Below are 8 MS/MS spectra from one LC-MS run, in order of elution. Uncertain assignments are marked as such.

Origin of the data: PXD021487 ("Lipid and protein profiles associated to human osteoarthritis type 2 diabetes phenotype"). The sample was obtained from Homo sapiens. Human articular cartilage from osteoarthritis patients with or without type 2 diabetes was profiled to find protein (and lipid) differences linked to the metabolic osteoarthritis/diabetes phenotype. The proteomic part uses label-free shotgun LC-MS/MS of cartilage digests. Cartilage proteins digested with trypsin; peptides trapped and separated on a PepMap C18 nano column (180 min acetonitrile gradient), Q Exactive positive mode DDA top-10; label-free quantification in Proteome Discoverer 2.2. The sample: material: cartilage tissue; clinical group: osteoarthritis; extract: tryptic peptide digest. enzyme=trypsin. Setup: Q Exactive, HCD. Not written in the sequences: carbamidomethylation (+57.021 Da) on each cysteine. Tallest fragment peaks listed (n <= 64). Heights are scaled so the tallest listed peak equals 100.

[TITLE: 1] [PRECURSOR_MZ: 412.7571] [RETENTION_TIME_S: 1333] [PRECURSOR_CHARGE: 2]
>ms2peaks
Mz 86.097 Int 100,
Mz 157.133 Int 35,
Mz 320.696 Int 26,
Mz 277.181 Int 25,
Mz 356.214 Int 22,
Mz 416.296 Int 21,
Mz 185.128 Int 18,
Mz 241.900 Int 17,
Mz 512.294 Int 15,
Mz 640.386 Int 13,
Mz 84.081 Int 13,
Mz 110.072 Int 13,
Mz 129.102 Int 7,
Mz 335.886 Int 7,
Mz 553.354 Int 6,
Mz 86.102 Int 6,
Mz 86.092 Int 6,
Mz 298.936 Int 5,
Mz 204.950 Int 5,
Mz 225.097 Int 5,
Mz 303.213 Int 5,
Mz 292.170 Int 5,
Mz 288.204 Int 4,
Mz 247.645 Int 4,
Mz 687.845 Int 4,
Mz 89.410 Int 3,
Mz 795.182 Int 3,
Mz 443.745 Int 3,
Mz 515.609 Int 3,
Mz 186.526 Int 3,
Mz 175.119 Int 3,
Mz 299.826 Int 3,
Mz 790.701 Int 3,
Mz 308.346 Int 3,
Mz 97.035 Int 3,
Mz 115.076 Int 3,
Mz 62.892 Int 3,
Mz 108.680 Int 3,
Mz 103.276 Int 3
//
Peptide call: LASHLRK
P(correct): 85%
Calculated monoisotopic mass: 823.5028 Da; Organism: Homo sapiens
Assignments: {"86.097": "Imm-L/I", "157.133": "a2", "320.696": "y5(2+)", "277.181": "y4(2+)", "356.214": "y6(2+)", "416.296": "y3", "185.128": "b2", "640.386": "y5", "84.081": "Imm-K-NH3", "110.072": "Imm-H", "129.102": "y1-H2O", "553.354": "y4", "225.097": "int. SH", "303.213": "y2"}

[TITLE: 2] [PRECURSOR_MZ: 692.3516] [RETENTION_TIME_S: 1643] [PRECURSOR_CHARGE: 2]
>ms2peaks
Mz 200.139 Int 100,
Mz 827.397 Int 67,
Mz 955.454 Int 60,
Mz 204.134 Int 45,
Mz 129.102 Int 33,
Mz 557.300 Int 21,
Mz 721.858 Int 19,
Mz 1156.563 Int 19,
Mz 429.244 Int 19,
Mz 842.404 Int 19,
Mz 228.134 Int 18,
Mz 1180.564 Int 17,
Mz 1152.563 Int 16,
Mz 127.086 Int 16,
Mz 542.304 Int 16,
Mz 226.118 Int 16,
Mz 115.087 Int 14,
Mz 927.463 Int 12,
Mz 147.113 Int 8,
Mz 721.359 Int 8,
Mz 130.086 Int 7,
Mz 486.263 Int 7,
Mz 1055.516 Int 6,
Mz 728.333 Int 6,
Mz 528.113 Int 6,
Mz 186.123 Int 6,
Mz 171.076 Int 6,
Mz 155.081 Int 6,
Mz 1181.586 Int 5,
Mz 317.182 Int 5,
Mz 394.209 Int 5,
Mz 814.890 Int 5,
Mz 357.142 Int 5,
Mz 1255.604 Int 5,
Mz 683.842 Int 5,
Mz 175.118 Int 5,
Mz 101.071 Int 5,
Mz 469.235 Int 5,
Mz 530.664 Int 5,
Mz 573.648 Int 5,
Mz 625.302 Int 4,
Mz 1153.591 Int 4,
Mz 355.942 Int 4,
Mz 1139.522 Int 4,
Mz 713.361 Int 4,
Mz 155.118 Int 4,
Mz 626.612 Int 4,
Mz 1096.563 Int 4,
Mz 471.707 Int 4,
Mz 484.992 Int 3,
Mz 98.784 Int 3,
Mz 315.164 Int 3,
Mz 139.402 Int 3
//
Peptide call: unknown

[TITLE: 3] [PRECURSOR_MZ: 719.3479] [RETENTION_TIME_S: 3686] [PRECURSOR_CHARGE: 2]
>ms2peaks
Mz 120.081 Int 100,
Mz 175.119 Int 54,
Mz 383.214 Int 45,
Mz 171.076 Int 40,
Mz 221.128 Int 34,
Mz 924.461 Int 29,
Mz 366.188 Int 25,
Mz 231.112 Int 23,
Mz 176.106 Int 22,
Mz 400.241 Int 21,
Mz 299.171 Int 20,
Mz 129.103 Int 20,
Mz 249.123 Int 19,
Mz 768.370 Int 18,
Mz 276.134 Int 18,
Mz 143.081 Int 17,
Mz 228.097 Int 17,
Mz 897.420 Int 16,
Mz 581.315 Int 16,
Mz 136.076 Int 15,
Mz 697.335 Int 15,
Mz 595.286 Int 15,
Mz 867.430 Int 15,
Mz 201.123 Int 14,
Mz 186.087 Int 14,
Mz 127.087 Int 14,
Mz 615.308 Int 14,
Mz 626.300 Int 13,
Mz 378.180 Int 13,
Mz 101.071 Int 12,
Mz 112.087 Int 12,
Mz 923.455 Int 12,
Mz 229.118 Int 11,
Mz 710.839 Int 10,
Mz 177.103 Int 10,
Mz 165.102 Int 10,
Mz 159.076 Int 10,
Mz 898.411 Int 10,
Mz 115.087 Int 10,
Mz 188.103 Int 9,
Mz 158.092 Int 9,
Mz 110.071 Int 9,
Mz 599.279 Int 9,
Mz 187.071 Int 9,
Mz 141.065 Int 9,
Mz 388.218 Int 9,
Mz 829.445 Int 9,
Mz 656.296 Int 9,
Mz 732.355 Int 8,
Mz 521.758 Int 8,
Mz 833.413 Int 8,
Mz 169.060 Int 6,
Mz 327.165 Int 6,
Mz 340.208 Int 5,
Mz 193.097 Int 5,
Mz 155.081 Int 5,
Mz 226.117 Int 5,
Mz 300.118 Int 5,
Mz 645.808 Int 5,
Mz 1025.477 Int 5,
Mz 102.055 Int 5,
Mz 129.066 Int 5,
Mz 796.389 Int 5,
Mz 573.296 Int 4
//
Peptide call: no peptide assigned

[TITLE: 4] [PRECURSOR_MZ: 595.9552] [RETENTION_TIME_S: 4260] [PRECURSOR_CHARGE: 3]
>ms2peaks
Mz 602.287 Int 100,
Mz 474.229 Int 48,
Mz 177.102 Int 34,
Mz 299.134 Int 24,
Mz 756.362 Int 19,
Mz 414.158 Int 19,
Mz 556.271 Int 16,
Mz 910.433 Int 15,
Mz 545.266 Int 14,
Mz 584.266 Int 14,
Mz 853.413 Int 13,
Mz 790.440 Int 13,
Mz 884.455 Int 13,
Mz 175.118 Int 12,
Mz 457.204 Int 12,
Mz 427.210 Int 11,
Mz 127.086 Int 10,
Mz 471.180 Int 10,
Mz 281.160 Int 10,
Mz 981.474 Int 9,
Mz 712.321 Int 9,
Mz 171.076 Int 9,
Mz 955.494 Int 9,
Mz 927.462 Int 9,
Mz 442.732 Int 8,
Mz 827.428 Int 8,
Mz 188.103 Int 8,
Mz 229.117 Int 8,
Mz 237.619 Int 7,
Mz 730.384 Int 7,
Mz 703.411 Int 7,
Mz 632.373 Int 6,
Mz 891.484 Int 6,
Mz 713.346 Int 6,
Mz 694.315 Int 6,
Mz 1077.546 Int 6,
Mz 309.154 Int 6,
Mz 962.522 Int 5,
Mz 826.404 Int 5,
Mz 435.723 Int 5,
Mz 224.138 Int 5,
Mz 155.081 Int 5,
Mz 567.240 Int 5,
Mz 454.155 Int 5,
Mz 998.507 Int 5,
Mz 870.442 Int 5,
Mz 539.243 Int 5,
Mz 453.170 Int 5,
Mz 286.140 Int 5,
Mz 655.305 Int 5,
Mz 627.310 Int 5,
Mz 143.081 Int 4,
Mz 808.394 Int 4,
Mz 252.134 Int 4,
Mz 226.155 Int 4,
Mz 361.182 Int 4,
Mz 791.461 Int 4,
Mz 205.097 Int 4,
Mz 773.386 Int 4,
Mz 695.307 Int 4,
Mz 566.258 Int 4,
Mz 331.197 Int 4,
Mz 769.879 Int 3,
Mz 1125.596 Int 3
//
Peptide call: no reliable match
Seems to contain ions of: IDATSASVLASR, charge 2, m/z 595.82; its peaks: y1 175.118, b2 229.117, y6 632.373, y7 703.411, y8 790.440, y9 891.484, y10 962.522, y11 1077.546

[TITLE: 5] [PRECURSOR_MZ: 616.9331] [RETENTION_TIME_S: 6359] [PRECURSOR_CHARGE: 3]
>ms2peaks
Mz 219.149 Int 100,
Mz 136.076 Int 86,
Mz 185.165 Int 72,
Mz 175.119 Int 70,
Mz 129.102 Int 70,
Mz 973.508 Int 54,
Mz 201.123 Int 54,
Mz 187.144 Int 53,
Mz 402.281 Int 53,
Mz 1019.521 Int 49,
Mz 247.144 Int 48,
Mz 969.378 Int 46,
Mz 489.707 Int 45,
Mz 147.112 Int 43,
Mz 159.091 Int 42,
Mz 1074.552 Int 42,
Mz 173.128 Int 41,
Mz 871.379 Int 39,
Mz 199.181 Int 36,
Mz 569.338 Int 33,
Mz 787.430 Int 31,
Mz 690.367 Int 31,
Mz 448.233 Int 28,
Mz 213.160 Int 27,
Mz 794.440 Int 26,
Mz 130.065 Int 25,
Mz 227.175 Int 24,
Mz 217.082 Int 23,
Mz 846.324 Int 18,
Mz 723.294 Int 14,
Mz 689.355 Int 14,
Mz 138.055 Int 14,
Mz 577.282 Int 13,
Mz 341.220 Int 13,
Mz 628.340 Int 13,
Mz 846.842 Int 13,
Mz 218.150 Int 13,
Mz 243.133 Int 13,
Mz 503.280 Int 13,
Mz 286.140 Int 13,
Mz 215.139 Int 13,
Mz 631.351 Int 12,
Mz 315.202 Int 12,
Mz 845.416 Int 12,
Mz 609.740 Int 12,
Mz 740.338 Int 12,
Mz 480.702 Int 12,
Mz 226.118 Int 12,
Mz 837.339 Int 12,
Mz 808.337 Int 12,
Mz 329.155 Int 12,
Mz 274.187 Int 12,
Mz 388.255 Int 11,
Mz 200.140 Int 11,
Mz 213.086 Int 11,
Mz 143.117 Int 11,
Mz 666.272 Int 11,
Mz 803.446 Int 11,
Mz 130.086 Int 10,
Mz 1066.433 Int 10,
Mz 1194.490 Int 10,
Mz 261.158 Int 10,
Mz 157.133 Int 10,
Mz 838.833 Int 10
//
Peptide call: unidentified

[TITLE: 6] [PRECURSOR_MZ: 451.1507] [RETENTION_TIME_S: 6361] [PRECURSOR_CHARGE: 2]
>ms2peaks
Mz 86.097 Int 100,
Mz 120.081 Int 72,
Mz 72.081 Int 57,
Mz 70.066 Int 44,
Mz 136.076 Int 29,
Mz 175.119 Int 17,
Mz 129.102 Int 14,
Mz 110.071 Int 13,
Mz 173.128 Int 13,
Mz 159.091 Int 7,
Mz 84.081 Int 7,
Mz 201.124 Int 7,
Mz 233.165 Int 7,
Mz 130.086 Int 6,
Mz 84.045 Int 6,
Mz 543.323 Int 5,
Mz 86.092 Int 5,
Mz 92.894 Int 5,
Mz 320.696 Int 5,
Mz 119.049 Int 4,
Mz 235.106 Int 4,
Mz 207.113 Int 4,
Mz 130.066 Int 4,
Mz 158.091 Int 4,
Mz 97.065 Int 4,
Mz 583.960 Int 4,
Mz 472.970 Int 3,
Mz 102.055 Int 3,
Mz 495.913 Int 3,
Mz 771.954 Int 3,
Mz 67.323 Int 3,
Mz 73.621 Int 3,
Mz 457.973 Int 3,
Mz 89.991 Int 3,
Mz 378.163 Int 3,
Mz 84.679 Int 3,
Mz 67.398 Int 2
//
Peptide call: no peptide assigned

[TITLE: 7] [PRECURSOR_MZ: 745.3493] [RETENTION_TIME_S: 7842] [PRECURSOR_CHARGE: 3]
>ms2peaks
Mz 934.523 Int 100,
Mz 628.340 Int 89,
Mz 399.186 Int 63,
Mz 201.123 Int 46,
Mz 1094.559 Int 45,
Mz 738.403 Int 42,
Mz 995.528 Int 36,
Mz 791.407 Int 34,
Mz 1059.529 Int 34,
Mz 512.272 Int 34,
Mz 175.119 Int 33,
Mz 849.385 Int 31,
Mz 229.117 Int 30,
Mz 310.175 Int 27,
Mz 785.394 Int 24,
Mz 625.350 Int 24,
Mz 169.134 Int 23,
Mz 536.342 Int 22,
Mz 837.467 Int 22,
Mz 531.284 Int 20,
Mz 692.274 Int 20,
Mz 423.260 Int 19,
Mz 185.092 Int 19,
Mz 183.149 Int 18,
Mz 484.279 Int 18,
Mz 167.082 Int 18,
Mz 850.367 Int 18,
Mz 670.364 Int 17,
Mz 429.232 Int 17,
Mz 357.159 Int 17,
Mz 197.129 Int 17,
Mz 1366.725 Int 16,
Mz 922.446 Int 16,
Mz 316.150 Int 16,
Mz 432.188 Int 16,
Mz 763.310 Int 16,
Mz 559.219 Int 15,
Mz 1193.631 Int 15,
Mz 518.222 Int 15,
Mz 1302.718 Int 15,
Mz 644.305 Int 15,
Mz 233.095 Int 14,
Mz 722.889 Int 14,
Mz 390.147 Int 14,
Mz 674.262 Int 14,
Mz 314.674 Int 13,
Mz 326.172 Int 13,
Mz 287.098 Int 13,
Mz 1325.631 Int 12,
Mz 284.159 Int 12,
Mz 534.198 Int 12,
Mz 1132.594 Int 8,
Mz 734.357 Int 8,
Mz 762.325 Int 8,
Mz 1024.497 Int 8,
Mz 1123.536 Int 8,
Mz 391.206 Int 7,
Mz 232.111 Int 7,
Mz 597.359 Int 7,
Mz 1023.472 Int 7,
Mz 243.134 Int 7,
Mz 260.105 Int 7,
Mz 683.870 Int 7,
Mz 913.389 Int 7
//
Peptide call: unassigned

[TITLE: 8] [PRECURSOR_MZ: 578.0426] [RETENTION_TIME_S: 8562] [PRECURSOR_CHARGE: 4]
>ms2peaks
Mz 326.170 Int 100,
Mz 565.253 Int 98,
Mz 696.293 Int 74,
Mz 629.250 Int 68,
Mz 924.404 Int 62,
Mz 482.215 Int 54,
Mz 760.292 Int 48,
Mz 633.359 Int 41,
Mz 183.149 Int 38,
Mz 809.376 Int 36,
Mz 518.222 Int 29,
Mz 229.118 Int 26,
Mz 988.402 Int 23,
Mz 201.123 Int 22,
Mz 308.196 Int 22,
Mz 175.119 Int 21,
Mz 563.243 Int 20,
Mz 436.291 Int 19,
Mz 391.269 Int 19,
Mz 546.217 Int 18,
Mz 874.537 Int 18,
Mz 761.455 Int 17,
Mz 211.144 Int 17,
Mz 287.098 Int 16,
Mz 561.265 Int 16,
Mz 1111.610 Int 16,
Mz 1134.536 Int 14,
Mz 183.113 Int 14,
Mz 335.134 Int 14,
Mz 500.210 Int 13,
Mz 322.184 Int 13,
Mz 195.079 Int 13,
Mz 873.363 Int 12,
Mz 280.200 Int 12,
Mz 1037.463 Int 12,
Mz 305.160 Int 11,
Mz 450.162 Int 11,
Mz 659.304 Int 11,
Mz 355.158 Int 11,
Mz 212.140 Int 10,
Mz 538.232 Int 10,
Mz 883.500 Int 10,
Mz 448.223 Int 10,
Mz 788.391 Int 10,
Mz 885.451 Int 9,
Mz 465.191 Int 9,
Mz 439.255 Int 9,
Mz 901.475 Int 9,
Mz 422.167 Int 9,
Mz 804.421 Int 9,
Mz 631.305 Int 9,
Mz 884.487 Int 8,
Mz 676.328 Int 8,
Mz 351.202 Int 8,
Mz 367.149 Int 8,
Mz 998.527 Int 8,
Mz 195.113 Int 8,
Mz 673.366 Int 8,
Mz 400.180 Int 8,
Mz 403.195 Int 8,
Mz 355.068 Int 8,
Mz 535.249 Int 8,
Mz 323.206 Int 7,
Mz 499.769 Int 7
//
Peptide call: LDGNYLKPPIPLDLMM(ox)CFR
P(correct): 98%
Calculated monoisotopic mass: 2308.1418 Da; Organism: Homo sapiens
Assignments: {"326.170": "int. PLD", "565.253": "y4-CH4SO", "696.293": "y5-CH4SO", "629.250": "y4", "924.404": "y7-CH4SO", "482.215": "y3", "760.292": "y5", "633.359": "int. PPIPLD", "809.376": "y6-CH4SO", "229.118": "b2", "988.402": "y7", "201.123": "a2", "308.196": "int. PPI", "175.119": "y1", "563.243": "b5", "436.291": "int. LKPP", "546.217": "b5-NH3", "287.098": "int. DGN", "1111.610": "b10", "1134.536": "y9-CH4SO", "335.134": "int. GNY", "322.184": "y2", "305.160": "y2-NH3", "450.162": "int. DGNY", "659.304": "b6-NH3", "465.191": "y3-NH3", "439.255": "int. IPLD", "901.475": "b8", "804.421": "b7", "676.328": "b6", "998.527": "b9", "400.180": "b4", "535.249": "a5", "323.206": "int. KPP", "499.769": "b9(2+)"}